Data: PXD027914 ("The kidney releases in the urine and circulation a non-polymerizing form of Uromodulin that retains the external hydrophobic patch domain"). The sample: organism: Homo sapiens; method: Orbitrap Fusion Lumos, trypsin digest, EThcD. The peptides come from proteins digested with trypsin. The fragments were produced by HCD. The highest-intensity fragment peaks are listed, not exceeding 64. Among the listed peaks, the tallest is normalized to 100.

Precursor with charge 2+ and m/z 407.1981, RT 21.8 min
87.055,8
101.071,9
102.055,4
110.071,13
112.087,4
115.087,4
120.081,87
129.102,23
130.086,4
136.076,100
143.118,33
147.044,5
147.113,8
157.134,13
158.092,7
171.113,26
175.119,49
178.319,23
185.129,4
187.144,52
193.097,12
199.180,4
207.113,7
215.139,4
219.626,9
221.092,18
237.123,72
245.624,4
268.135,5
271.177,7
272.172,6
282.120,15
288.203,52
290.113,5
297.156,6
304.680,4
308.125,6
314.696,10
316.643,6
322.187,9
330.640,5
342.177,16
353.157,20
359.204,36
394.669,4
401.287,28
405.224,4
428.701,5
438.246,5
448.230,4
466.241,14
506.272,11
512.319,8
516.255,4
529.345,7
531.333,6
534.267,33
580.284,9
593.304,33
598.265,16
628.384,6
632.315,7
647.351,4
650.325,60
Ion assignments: 136.08 imm Y, 120.08 imm F, 650.33 y6, 175.12 y1, 359.20 y3, 593.30 y5, 221.09 b2, 342.18 y3-NH3, 193.10 a2, 506.27 y4, 632.32 y6-H2O, 158.09 y1-NH3, 308.13 b3, 297.16 y5++, 290.11 b3-H2O, 112.09 imm R-NH3
Putative IDs:
1. YGSFPSR, confident, 98%
PTMs: none | Elemental formula: C37H52N10O11 | Calculated mass: 812.3817 Da | Precursor mass error: -0.1 ppm | Precursor neutral mass: 812.382 Da